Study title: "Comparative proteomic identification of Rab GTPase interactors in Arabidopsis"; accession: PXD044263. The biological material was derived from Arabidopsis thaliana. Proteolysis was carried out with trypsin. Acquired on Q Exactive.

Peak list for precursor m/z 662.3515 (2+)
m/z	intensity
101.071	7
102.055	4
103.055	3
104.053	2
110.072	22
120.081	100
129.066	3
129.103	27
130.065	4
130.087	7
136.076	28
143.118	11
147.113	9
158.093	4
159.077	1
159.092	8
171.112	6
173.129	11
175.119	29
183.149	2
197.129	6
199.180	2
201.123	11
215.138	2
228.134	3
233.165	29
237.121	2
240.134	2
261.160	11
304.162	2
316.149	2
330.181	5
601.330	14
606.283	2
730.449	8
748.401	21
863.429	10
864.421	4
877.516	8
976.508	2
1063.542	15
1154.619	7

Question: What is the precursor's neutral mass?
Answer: With 1.00728 as the proton mass, (m/z − 1.00728) × 2 = 1322.688 Da.

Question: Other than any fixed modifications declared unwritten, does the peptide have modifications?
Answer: No, nothing to report.

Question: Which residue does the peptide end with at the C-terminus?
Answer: Residue: arginine (R).

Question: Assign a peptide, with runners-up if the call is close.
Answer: FLSLDFPVTER
Estimated confidence: secure, 99%

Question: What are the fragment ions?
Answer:
175.12 y1
304.16 y2
601.33 y5
748.40 y6
863.43 y7
976.51 y8
1063.54 y9
261.16 b2
158.09 y1-17
330.18 b3-18
233.17 a2
173.13 internal LS-28
197.13 internal PV
201.12 internal LS
316.15 internal SLD
102.06 Imm-E
120.08 Imm-F

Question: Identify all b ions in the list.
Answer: b2.